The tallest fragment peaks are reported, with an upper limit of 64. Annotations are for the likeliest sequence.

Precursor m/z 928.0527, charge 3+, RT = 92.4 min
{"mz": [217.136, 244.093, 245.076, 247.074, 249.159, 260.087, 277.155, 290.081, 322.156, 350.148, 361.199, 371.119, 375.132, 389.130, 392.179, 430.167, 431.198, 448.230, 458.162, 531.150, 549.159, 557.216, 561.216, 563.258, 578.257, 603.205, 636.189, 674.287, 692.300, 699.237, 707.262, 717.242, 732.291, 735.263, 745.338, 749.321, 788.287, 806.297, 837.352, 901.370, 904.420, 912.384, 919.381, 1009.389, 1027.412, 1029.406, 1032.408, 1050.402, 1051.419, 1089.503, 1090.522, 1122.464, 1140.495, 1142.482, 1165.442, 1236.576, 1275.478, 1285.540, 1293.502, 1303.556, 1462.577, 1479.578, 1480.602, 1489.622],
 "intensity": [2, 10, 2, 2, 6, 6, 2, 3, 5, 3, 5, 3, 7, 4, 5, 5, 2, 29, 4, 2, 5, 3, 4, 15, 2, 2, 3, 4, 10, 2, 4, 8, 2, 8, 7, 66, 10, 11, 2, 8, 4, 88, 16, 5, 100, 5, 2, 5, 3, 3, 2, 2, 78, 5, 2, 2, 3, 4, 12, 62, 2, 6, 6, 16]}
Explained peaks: 361.199 y2 +WR, 448.230 y3 +S, 563.258 y4 +D, 692.300 y5 +E, 749.321 y6 +G, 912.384 y7 +Y, 1027.412 y8 +D, 1140.495 y9 +I, 1303.556 y10 +Y, 1489.622 y11 +W, 260.087 b3 +SGD, 389.130 b4 +E, 549.159 b5 +C[Carbamidomethyl], 636.189 b6 +S, 735.263 b7 +V, 806.297 b8 +A, 919.381 b9 +L, 1165.442 b11 +MD, 1293.502 b12 +Q, 1479.578 b13 +W, 431.198 y3-NH3, 674.287 y5-H2O, 732.291 y6-NH3, 1009.389 y8-H2O, 1285.540 y10-H2O, 371.119 b4-H2O, 531.150 b5-H2O, 717.242 b7-H2O, 788.287 b8-H2O, 901.370 b9-H2O, 1032.408 b10-H2O, 1462.577 b13-NH3, 707.262 a7, 244.093 int DQ, 245.076 int DE, 247.074 int MD, 249.159 int YI-CO, 277.155 int YI, 290.081 int EC[Carbamidomethyl], 322.156 int WY-CO, 350.148 int WY, 375.132 int MDQ, 392.179 int YID, 578.257 int WYID
ID: SGDEC[Carbamidomethyl]SVALMDQWYIDYGEDSWR, probability 0.99
Mods: carbamidomethylation on C5 | Calculated mass: 2781.1323 Da | Intensity explained: 90% | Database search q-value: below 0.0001 | Protein: leucine--tRNA ligase (SMACR_08166, A0A8S8ZKG9) | Position in protein: 555-577 | Residues whose order the peaks leave open: S1-D3, M10-D11, W22-R23

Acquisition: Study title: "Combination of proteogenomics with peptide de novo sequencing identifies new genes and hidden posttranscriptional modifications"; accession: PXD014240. The sample analysed here came from Sordaria macrospora. Sample details: strain: R19027 (wild type); genotype: wild type; genome: PRJNA391581; material: mycelium; time: 7 days; medium: BMM liquid medium; method: trypsin digestion, pH 8. Peptides were produced with trypsin as the protease.